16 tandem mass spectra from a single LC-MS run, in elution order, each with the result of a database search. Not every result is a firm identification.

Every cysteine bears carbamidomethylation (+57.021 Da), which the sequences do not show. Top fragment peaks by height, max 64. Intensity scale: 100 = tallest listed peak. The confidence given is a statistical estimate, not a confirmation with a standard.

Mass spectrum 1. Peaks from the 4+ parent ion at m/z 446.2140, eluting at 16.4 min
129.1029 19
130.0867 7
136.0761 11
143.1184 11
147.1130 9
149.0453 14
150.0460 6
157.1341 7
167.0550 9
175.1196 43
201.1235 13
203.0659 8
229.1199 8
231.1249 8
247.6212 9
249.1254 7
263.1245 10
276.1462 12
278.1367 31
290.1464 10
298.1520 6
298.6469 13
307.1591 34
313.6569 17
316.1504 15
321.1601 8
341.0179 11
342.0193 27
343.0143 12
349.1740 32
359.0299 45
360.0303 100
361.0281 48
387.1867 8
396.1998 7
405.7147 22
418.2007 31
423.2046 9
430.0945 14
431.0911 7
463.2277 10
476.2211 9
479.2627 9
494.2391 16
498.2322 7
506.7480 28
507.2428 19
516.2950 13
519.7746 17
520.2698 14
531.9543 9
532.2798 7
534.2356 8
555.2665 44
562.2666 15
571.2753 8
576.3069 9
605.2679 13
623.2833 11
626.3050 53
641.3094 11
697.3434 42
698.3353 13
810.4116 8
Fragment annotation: 175.1196 -> y1 +R; 290.1464 -> y2 +D; 418.2007 -> y3 +Q; 555.2665 -> y4 +H; 278.1367 -> y4^2+; 626.3050 -> y5 +A; 313.6569 -> y5^2+; 697.3434 -> y6 +A; 349.1740 -> y6^2+; 810.4116 -> y7 +L; 405.7147 -> y7^2+; 463.2277 -> y8^2+ +D; 506.7480 -> y9^2+ +S; 571.2753 -> y10^2+ +E; 423.2046 -> b3 +[+27.9949]-KHE; 494.2391 -> b4 +A; 247.6212 -> b4^2+; 641.3094 -> b5 +F; 321.1601 -> b5^2+; 498.2322 -> b13^3+; 562.2666 -> y10-H2O^2+; 276.1462 -> b2-H2O; 476.2211 -> b4-H2O; 623.2833 -> b5-H2O; 534.2356 -> b9-H2O^2+; 129.1029 -> a1; 201.1235 -> internal-DL-CO; 203.0659 -> internal-SD; 229.1199 -> internal-DL; 316.1504 -> internal-SDL; 387.1867 -> internal-SDLA
Proposed sequence: [+27.9949]-KHEAFESDLAAHQDR, 0.50; alternatively K[+27.9949]HEAFESDLAAHQDR, 0.25; alternatively something else, 0.25
Measured neutral mass: 1780.827 Da

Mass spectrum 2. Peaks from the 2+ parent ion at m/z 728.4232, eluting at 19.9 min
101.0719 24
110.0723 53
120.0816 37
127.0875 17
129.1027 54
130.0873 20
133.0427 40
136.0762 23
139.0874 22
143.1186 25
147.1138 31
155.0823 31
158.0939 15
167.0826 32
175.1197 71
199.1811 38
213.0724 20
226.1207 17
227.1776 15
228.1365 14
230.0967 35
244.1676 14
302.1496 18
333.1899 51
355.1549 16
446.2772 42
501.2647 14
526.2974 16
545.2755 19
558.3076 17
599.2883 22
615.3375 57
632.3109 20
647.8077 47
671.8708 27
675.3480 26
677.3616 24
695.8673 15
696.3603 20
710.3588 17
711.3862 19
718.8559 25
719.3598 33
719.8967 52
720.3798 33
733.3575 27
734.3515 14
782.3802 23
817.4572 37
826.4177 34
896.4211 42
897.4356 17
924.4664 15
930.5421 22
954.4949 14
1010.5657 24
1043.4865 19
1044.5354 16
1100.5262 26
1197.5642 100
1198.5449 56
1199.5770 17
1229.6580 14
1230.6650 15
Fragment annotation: 175.1197 -> y1 +R; 333.1899 -> y3 +AS; 446.2772 -> y4 +L; 675.3480 -> y6 +ND; 817.4572 -> y7 +K[+14.0157]; 930.5421 -> y8 +I; 558.3076 -> y10^2+ +NA; 1229.6580 -> y11 +N; 615.3375 -> y11^2+; 671.8708 -> y12^2+ +I; 227.1776 -> b2 +LI; 526.2974 -> b5 +NNA; 1010.5657 -> b9; 158.0939 -> y1-NH3; 199.1811 -> a2; 719.8967 -> precursor-NH3^2+; 1230.6650 -> y11 M+1
Proposed sequence: LINNAIK[+14.0157]NDLASR, 0.90
PTMs: methylation on K7
Theoretical neutral mass: 1454.8205 Da
Measured neutral mass: 1454.832 Da

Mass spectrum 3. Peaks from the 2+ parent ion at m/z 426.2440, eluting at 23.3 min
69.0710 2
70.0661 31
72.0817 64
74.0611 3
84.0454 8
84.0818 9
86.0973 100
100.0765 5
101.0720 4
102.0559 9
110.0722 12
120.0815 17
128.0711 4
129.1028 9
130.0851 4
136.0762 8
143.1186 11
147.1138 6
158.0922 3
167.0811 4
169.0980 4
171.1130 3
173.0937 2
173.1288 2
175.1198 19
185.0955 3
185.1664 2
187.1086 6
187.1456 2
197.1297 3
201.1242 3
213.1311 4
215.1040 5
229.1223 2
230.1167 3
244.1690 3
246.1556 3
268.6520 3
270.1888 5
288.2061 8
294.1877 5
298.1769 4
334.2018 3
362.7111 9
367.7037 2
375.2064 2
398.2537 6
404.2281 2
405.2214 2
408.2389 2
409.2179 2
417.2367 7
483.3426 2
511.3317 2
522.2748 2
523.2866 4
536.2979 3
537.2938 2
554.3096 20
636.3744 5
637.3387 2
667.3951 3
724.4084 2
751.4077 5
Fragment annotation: 175.1198 -> y1 +R; 288.2061 -> y2 +L; 554.3096 -> y4 +EH; 667.3951 -> y5 +L; 334.2018 -> y5^2+; 724.4084 -> y6 +G; 362.7111 -> y6^2+; 128.0711 -> b1 +[+27.9949]-V; 185.0955 -> b2 +G; 298.1769 -> b3 +L; 158.0922 -> y1-NH3; 408.2389 -> y3-NH3; 536.2979 -> y4-H2O; 268.6520 -> y4-H2O^2+; 167.0811 -> b2-H2O; 409.2179 -> b4-H2O; 100.0765 -> a1; 270.1888 -> a3; 417.2367 -> precursor-H2O^2+; 143.1186 -> internal-GL-CO; 171.1130 -> internal-GL; 72.0817 -> immonium V; 84.0454 -> immonium E-H2O; 86.0973 -> immonium L/I; 102.0559 -> immonium E; 110.0722 -> immonium H
Proposed sequence: [+27.9949]-VGLEHLR, 0.90
PTMs: formylation on the N-terminus
Theoretical neutral mass: 850.4661 Da
Measured neutral mass: 850.473 Da

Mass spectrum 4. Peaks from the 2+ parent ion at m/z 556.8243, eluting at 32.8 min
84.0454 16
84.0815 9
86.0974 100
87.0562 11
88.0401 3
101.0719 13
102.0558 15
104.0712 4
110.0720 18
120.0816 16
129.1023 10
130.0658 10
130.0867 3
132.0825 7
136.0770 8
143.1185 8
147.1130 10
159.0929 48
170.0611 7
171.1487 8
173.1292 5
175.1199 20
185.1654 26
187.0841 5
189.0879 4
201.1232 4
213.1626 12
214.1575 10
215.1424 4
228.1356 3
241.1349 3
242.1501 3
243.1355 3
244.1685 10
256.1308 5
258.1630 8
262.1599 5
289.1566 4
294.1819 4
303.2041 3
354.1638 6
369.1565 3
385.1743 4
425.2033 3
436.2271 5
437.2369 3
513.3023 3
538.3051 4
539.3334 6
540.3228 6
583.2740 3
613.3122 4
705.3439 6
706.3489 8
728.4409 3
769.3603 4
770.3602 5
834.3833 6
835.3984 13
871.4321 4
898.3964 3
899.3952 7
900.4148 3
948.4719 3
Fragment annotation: nothing assigned
Proposed sequence: unidentified
Measured neutral mass: 1111.634 Da

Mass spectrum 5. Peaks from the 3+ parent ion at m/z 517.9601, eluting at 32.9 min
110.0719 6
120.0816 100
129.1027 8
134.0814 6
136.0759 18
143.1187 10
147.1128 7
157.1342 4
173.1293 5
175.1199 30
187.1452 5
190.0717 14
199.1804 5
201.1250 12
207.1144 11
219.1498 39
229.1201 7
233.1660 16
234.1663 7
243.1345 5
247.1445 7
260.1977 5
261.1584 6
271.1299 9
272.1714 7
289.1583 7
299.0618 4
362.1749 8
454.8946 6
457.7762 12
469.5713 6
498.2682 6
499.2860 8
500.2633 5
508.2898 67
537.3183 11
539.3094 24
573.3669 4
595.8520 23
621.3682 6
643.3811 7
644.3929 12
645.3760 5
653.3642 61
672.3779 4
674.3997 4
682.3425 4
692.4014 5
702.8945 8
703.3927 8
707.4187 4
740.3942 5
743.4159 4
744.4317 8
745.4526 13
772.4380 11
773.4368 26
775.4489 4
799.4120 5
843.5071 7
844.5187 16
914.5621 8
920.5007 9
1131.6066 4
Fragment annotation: 175.1199 -> y1 +R; 457.7762 -> y8^2+; 539.3094 -> y9^2+ +Y; 595.8520 -> y10^2+ +L; 653.3642 -> y11^2+ +D; 702.8945 -> y12^2+ +V; 247.1445 -> b2 +FV; 362.1749 -> b3 +D; 219.1498 -> a2; 201.1250 -> internal-DL-CO; 229.1201 -> internal-DL; 120.0816 -> immonium F; 136.0759 -> immonium Y; 703.3927 -> y12^2+ M+1
Proposed sequence: FVDLYGAQK[+28.0313]IVDR, 0.80; alternatively something else, 0.20
Measured neutral mass: 1550.858 Da

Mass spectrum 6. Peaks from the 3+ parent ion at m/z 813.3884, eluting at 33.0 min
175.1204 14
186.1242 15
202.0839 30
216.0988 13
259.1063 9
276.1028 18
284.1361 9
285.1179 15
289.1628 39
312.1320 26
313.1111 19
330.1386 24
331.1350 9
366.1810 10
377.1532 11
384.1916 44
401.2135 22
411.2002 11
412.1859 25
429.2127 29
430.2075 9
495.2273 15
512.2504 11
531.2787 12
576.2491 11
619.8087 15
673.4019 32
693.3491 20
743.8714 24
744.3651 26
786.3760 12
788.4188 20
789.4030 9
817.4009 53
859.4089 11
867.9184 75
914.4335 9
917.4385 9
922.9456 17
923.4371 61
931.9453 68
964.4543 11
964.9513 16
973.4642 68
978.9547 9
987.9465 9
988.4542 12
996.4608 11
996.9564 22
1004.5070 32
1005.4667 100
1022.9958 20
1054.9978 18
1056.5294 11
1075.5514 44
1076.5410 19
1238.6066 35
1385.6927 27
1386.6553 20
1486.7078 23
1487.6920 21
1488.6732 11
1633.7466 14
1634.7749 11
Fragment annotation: 175.1204 -> y1 +R; 289.1628 -> y2 +N; 531.2787 -> y4 +LE; 673.4019 -> y5 +K[+14.0157]; 788.4188 -> y6 +D; 1004.5070 -> y8 +SE; 1075.5514 -> y9 +A; 1238.6066 -> y10 +Y; 619.8087 -> y10^2+; 1385.6927 -> y11 +F; 693.3491 -> y11^2+; 1486.7078 -> y12 +T; 743.8714 -> y12^2+; 817.4009 -> y13^2+ +F; 867.9184 -> y14^2+ +T; 931.9453 -> y15^2+ +Q; 1005.4667 -> y16^2+ +M[+15.9949]; 1054.9978 -> y17^2+ +V; 216.0988 -> b3 +AGS; 330.1386 -> b4 +N; 429.2127 -> b5 +V; 576.2491 -> b6 +M[+15.9949]; 859.4089 -> y14-NH3^2+; 922.9456 -> y15-H2O^2+; 923.4371 -> y15-NH3^2+; 996.4608 -> y16-H2O^2+; 996.9564 -> y16-NH3^2+; 312.1320 -> b4-H2O; 313.1111 -> b4-NH3; 411.2002 -> b5-H2O; 412.1859 -> b5-NH3; 512.2504 -> b6-CH4SO; 401.2135 -> a5; 202.0839 -> internal-SN; 259.1063 -> internal-GSN; 276.1028 -> internal-M[+15.9949]Q; 377.1532 -> internal-M[+15.9949]QT
Proposed sequence: AGSNVM[+15.9949]QTFTFYASEDK[+14.0157]LENR, 0.65; alternatively AGSNVM[+15.9949]QTFTFYASEDKLE[+14.0157]NR, 0.25
Measured neutral mass: 2437.143 Da

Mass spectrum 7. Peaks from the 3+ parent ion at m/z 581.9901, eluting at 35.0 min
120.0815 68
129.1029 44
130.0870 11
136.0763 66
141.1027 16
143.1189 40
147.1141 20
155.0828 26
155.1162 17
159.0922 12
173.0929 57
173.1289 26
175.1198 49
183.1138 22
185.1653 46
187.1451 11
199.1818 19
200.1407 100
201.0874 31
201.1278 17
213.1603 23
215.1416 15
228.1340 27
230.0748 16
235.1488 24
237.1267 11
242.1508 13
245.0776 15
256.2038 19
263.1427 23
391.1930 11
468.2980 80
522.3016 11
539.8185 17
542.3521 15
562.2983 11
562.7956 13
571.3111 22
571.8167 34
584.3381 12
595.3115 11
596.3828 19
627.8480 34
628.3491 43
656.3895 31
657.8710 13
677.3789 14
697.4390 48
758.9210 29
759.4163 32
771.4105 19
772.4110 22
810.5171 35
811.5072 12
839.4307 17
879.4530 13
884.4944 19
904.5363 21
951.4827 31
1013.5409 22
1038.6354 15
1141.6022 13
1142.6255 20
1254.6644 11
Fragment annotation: 175.1198 -> y1 +R; 656.3895 -> y6; 771.4105 -> y7 +D; 884.4944 -> y8 +L; 1013.5409 -> y9 +E; 1141.6022 -> y10 +Q; 571.3111 -> y10^2+; 1254.6644 -> y11 +L; 627.8480 -> y11^2+; 677.3789 -> y12^2+ +V; 758.9210 -> y13^2+ +Y; 228.1340 -> b2 +NI; 391.1930 -> b3 +Y; 562.2983 -> y10-H2O^2+; 562.7956 -> y10-NH3^2+; 200.1407 -> a2; 136.0763 -> immonium Y; 628.3491 -> y11^2+ M+1; 759.4163 -> y13^2+ M+1
Proposed sequence: NIYVLQELDNPGAK[+14.0157]R, 0.85; alternatively something else, 0.15
PTMs: methylation on K14
Theoretical neutral mass: 1742.9315 Da
Measured neutral mass: 1742.948 Da

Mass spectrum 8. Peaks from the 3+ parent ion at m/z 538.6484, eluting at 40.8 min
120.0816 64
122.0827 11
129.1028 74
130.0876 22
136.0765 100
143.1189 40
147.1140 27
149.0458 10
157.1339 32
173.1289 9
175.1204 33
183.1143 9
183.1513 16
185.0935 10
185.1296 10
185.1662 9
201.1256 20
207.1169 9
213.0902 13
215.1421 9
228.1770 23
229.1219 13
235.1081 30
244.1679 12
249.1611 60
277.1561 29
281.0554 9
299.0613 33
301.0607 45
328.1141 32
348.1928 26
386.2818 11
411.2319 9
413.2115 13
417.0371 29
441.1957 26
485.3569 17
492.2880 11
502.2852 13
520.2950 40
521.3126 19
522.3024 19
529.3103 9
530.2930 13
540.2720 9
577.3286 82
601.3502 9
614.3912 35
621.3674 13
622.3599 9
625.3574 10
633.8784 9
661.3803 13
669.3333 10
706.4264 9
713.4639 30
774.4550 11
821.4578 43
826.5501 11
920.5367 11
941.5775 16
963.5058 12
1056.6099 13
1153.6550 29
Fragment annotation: 147.1140 -> y1 +K; 244.1679 -> y2 +P; 386.2818 -> y3 +K[+14.0157]; 485.3569 -> y4 +V; 614.3912 -> y5 +E; 713.4639 -> y6 +V; 826.5501 -> y7 +L; 941.5775 -> y8 +D; 1056.6099 -> y9 +D; 1153.6550 -> y10 +P; 577.3286 -> y10^2+; 633.8784 -> y11^2+ +L; 277.1561 -> b2 +IY; 348.1928 -> b3 +A; 129.1028 -> y1-H2O; 130.0876 -> y1-NH3; 185.1296 -> y3-NH3^2+; 520.2950 -> y9-NH3^2+; 625.3574 -> y11-NH3^2+; 249.1611 -> a2; 328.1141 -> internal-PDD; 540.2720 -> internal-PDDLV; 136.0765 -> immonium Y
Proposed sequence: IYALPDDLVEVK[+14.0157]PK, 0.90
PTMs: methylation on K12
Theoretical neutral mass: 1612.9076 Da
Measured neutral mass: 1612.923 Da

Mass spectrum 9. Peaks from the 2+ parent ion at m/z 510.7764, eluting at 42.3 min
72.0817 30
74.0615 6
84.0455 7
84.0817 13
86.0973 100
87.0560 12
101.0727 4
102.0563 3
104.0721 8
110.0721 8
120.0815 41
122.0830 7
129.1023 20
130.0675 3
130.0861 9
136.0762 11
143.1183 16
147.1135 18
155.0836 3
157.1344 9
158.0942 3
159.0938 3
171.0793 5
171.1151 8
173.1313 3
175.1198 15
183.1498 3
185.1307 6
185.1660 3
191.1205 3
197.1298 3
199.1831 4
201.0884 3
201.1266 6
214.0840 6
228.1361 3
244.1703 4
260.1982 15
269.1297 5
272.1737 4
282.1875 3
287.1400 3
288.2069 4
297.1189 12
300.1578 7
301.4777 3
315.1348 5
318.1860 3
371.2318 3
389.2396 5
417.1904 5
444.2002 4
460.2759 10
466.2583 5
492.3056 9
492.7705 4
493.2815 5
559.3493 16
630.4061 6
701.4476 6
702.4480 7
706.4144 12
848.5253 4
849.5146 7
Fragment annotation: 147.1135 -> y1 +K; 260.1982 -> y2 +L; 389.2396 -> y3 +E; 460.2759 -> y4 +A; 559.3493 -> y5 +V; 706.4144 -> y6 +F; 214.0840 -> b2 +[+27.9949]-AN; 315.1348 -> b3 +T; 129.1023 -> y1-H2O; 130.0861 -> y1-NH3; 371.2318 -> y3-H2O; 297.1189 -> b3-H2O; 287.1400 -> a3; 143.1183 -> internal-VA-CO; 171.1151 -> internal-VA; 201.0884 -> internal-AE; 300.1578 -> internal-VAE; 72.0817 -> immonium V; 74.0615 -> immonium T; 84.0455 -> immonium E-H2O; 84.0817 -> immonium K-NH3; 86.0973 -> immonium L/I; 87.0560 -> immonium N; 102.0563 -> immonium E; 120.0815 -> immonium F
Proposed sequence: [+27.9949]-ANTFVAELK, 0.90
PTMs: formylation on the N-terminus
Theoretical neutral mass: 1019.5288 Da
Measured neutral mass: 1019.538 Da

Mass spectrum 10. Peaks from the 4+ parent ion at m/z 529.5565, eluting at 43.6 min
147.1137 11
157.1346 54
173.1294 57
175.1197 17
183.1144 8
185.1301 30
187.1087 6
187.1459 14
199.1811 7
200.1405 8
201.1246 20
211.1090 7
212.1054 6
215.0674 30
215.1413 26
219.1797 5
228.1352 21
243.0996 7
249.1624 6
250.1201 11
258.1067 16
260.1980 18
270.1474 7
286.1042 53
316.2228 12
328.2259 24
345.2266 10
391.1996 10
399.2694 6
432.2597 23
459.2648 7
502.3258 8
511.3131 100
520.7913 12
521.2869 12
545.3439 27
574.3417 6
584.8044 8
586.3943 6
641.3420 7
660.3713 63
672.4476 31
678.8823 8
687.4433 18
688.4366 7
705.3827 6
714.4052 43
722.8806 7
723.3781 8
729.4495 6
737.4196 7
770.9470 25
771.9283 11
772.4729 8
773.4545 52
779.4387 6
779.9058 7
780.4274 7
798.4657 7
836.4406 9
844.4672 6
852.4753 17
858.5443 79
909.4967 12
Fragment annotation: 147.1137 -> y1 +K; 260.1980 -> y2 +I; 737.4196 -> y6; 678.8823 -> y11^2+; 714.4052 -> y12^2+ +A; 770.9470 -> y13^2+ +I; 852.4753 -> y14^2+ +Y; 909.4967 -> y15^2+ +N; 185.1301 -> b2 +AI; 157.1346 -> a2
Proposed sequence: AILNYIASK[+14.0157]YNLYGK[+14.0157]DIK, 0.65; alternatively AILNYIASK[+14.0157]YNLYGKD[+14.0157]IK, 0.20; alternatively something else, 0.15
Measured neutral mass: 2114.197 Da

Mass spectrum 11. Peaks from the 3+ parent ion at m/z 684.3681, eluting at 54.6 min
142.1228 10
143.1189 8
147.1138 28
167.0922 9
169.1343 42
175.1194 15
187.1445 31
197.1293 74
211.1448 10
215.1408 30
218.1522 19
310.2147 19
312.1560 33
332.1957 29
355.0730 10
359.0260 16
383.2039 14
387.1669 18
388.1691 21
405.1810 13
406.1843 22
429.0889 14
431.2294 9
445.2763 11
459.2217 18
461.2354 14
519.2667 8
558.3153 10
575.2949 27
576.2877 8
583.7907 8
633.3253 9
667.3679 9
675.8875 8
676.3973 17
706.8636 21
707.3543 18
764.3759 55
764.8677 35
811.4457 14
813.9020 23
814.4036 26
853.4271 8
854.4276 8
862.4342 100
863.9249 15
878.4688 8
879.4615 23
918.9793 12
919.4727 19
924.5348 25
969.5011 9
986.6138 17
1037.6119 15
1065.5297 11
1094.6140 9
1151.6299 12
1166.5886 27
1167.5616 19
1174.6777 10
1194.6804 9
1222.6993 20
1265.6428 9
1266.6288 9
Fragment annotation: 147.1138 -> y1 +K; 218.1522 -> y2 +A; 332.1957 -> y3 +N; 461.2354 -> y4 +E; 879.4615 -> y7 +K[+28.0313]FD; 1065.5297 -> y9 +AD; 1166.5886 -> y10 +T; 583.7907 -> y10^2+; 1265.6428 -> y11 +V; 633.3253 -> y11^2+; 706.8636 -> y12^2+ +F; 764.3759 -> y13^2+ +D; 813.9020 -> y14^2+ +V; 862.4342 -> y15^2+ +P; 575.2949 -> y15^3+; 918.9793 -> y16^2+ +L; 969.5011 -> y17^2+ +T; 215.1408 -> b2 +IT; 431.2294 -> y7-H2O^2+; 853.4271 -> y15-H2O^2+; 197.1293 -> b2-H2O; 310.2147 -> b3-H2O; 187.1445 -> a2; 211.1448 -> internal-LP; 312.1560 -> internal-PVD; 814.4036 -> y14^2+ M+1; 919.4727 -> y16^2+ M+1
Proposed sequence: ITLPVDFVTADK[+28.0313]FDENAK, 0.85; alternatively something else, 0.15
PTMs: dimethylation on K12
Theoretical neutral mass: 2050.0623 Da
Measured neutral mass: 2050.082 Da

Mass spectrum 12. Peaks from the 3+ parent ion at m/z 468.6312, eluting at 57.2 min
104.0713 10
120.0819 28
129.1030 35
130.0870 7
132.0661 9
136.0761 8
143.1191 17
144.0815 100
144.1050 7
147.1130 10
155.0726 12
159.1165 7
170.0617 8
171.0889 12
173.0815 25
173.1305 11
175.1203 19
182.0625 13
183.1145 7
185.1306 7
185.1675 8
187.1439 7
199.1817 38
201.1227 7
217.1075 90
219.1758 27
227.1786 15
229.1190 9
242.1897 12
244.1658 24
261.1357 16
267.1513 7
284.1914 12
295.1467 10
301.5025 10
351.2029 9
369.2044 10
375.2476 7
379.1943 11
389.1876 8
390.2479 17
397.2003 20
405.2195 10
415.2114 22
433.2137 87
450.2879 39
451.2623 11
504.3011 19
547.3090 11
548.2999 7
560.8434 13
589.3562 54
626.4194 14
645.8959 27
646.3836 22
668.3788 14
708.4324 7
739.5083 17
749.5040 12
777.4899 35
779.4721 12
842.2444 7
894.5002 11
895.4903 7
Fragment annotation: 175.1203 -> y1 +R; 708.4324 -> y5; 779.4721 -> y6 +A; 390.2479 -> y6^2+; 894.5002 -> y7 +D; 504.3011 -> y8^2+ +L; 560.8434 -> y9^2+ +L; 589.3562 -> y10^2+ +G; 645.8959 -> y11^2+ +L; 227.1786 -> b2 +IL; 284.1914 -> b3 +G; 199.1817 -> a2; 136.0761 -> immonium Y
Proposed sequence: ILGLLDAYLK[+28.0313]TR, 0.85; alternatively something else, 0.15
PTMs: dimethylation on K10
Theoretical neutral mass: 1402.8548 Da
Measured neutral mass: 1402.872 Da

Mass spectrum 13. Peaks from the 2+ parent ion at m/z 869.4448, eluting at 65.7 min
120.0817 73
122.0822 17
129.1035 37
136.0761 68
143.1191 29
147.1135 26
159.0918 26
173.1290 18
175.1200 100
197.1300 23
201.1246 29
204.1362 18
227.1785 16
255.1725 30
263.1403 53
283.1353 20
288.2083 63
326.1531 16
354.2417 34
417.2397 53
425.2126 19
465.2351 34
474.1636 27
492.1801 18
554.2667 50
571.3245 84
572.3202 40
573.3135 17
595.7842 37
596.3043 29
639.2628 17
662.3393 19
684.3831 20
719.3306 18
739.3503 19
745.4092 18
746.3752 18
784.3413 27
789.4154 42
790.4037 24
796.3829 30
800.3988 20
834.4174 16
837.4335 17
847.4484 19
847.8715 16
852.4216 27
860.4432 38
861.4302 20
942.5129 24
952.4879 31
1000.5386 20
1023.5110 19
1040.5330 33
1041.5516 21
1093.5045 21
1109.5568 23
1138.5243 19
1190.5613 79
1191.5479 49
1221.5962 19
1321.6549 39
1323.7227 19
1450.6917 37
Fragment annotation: 175.1200 -> y1 +R; 789.4154 -> y7; 952.4879 -> y8 +Y; 1023.5110 -> y9 +A; 1138.5243 -> y10 +D; 255.1725 -> b2 +[+27.9949]-II; 354.2417 -> b3 +V; 1093.5045 -> b10; 790.4037 -> y14-NH3^2+; 227.1785 -> a2; 860.4432 -> precursor-H2O^2+; 136.0761 -> immonium Y
Proposed sequence: [+27.9949]-IIVVM[+15.9949]DAYGSELVER, 0.85; alternatively something else, 0.15
PTMs: formylation on the N-terminus and oxidation on M5
Theoretical neutral mass: 1736.8655 Da
Measured neutral mass: 1736.875 Da

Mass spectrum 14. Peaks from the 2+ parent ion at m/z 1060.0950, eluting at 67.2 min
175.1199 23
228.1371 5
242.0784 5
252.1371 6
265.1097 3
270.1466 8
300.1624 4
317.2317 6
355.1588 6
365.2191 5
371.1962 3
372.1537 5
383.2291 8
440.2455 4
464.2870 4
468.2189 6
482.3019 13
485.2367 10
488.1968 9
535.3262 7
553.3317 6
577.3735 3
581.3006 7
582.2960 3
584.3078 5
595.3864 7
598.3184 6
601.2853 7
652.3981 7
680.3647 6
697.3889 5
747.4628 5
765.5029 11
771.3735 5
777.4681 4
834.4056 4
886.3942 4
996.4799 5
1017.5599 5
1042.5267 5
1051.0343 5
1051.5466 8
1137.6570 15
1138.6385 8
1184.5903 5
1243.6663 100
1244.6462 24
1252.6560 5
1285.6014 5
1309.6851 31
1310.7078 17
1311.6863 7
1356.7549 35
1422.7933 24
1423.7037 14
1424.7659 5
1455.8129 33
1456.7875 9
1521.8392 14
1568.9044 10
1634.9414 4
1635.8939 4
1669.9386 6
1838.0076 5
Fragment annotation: 175.1199 -> y1 +R; 317.2317 -> y2 +K[+14.0157]; 777.4681 -> y6; 1137.6570 -> y10; 1252.6560 -> y11 +D; 1309.6851 -> y12 +G; 1422.7933 -> y13 +I; 1521.8392 -> y14 +V; 1634.9414 -> y15 +I; 228.1371 -> b2 +LN; 485.2367 -> b5 +AGE; 598.3184 -> b6 +I; 697.3889 -> b7 +V; 468.2189 -> b5-NH3; 581.3006 -> b6-NH3; 680.3647 -> b7-NH3; 371.1962 -> internal-AGEI; 372.1537 -> internal-NAGE
Proposed sequence: LNAGEIVIGDGGFVFALEK[+14.0157]R, 0.90
PTMs: methylation on K19
Theoretical neutral mass: 2118.1473 Da
Measured neutral mass: 2118.175 Da

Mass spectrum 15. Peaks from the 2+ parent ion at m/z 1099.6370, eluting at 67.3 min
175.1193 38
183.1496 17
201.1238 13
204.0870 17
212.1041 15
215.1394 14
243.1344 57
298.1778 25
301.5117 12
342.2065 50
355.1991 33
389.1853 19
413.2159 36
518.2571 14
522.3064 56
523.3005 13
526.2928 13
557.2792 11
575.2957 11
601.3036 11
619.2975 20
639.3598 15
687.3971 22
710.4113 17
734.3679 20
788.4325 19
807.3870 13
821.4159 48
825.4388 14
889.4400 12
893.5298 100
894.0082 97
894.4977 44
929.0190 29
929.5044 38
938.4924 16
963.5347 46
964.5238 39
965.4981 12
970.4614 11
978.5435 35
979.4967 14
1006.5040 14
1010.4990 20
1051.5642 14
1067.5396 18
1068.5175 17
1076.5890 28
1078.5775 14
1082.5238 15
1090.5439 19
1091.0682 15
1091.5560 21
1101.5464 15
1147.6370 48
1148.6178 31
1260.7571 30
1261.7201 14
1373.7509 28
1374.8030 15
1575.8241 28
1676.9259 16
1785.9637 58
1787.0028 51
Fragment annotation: 175.1193 -> y1 +R; 522.3064 -> y4 +TFV; 821.4159 -> y7 +SPD; 963.5347 -> y8 +K[+14.0157]; 1076.5890 -> y9 +I; 1147.6370 -> y10 +A; 788.4325 -> y14^2+; 929.0190 -> y17^2+ +API; 978.5435 -> y18^2+ +V; 243.1344 -> b2 +LE; 342.2065 -> b3 +V; 710.4113 -> b7; 825.4388 -> b8 +D; 1676.9259 -> b16; 215.1394 -> a2; 298.1778 -> internal-PIS
Proposed sequence: LEVAPISDIIAIK[+14.0157]SPDTFVR, 0.90
PTMs: methylation on K13
Theoretical neutral mass: 2197.2358 Da
Measured neutral mass: 2197.259 Da

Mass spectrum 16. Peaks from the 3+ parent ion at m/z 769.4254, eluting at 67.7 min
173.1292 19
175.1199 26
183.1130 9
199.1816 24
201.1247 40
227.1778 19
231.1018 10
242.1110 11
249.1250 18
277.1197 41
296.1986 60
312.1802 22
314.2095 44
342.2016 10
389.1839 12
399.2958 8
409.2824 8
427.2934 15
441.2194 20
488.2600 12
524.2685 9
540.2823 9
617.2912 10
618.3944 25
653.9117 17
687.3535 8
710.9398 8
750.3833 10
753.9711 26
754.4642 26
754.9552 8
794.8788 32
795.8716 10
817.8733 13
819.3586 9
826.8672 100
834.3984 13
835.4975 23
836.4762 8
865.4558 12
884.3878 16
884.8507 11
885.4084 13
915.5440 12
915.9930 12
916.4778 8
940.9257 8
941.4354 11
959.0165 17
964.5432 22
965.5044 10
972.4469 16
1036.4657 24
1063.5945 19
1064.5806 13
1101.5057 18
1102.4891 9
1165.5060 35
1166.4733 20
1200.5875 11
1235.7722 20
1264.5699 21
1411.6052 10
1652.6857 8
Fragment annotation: 175.1199 -> y1 +R; 1235.7722 -> y10; 618.3944 -> y10^2+; 653.9117 -> y11^2+ +A; 753.9711 -> y13^2+ +SL; 835.4975 -> y14^2+ +Y; 959.0165 -> y16^2+ +SC; 277.1197 -> b2 +FE; 441.2194 -> y3-NH3; 915.9930 -> b16-H2O^2+; 916.4778 -> b16-NH3^2+; 964.5432 -> b17-H2O^2+; 249.1250 -> a2
Proposed sequence: FELSCYSLAPQIK[+28.0313]VIAPWR, 0.35; alternatively something else, 0.65
Measured neutral mass: 2305.254 Da

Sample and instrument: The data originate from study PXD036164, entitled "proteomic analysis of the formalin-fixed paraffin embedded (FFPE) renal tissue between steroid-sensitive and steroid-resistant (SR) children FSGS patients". Organism of origin: Homo sapiens. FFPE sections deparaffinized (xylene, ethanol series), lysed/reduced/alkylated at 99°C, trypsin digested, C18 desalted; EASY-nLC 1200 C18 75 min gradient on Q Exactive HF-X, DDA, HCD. Experimental condition: material: kidney biopsy, formalin-fixed paraffin-embedded; clinical group: focal segmental glomerulosclerosis (children). The proteins were cleaved with trypsin. Peptides were fragmented with HCD.